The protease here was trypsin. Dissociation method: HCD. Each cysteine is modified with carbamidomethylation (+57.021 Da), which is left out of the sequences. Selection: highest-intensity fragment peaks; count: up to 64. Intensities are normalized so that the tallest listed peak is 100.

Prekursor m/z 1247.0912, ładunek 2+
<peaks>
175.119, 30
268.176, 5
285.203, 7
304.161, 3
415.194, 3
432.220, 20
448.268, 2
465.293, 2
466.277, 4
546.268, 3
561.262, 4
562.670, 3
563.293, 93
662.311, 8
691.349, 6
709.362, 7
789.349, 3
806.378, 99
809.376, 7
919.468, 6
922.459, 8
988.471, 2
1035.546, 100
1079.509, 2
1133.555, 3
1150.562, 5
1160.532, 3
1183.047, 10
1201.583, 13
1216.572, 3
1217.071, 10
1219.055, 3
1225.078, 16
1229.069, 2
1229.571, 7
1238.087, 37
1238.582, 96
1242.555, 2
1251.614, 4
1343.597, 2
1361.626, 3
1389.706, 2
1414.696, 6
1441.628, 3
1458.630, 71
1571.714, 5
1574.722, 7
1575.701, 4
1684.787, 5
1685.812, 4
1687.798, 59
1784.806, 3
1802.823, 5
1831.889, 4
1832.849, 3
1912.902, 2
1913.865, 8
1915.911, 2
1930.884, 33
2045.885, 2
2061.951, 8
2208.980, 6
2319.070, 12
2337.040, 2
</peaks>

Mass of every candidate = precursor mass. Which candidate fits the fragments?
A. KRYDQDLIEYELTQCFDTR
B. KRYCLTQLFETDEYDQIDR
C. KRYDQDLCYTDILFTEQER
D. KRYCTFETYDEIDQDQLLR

Answer: C, KRYDQDLCYTDILFTEQER. How many b and y ions does each candidate match? 15 for A, 9 for B, 33 for C and 8 for D.

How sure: 99%
Peak labels:
175.119  y1
304.161  y2
432.220  y3
561.262  y4
662.311  y5
809.376  y6
922.459  y7
1035.546  y8
1150.562  y9
1251.614  y10
1414.696  y11
1574.722  y12
1687.798  y13
1802.823  y14
1930.884  y15
2045.885  y16
2208.980  y17
1183.047  y18 2+
285.203  b2
448.268  b3
563.293  b4
691.349  b5
806.378  b6
919.468  b7
1079.509  b8
1242.555  b9
1343.597  b10
1458.630  b11
1571.714  b12
1684.787  b13
1831.889  b14
2061.951  b16
2319.070  b18
415.194  y3-NH3
1133.555  y9-NH3
1784.806  y14-H2O
1913.865  y15-NH3
268.176  b2-NH3
546.268  b4-NH3
789.349  b6-NH3
1915.911  b15-NH3
1238.087  parent-H2O 2+
1238.582  parent-NH3 2+